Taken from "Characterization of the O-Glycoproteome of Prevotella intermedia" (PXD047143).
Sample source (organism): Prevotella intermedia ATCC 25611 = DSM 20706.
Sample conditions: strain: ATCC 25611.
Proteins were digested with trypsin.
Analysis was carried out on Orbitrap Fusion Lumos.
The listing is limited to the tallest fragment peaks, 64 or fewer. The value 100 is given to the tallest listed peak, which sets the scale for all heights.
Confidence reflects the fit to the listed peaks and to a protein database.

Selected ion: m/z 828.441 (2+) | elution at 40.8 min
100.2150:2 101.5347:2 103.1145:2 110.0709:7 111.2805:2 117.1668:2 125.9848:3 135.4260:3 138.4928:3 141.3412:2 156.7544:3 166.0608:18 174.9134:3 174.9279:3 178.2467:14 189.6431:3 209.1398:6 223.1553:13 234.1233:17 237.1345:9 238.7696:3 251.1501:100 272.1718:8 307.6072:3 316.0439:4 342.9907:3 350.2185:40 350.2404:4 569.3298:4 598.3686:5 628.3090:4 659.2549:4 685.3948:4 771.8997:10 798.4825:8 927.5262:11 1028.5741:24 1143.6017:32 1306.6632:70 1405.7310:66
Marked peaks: y2 +PR at 272.1718, y5 +VNI at 598.3686, y6 +S at 685.3948, y7 +L at 798.4825, y8 +E at 927.5262, y9 +T at 1028.5741, y10 +D at 1143.6017, y11 +Y at 1306.6632, y12 +V at 1405.7310, y13 2+ +H at 771.8997, b2 +LH at 251.1501, b3 +V at 350.2185, b5 +YD at 628.3090, a2 at 223.1553, HV-CO internal at 209.1398, HV internal at 237.1345, imm. H at 110.0709
Likeliest peptide: LHVYDTELSVNIPR
ID confidence: near certain
Bonds covered: 10 of 13
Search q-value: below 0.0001
Stretches of unproven order: V10-I12, P13-R14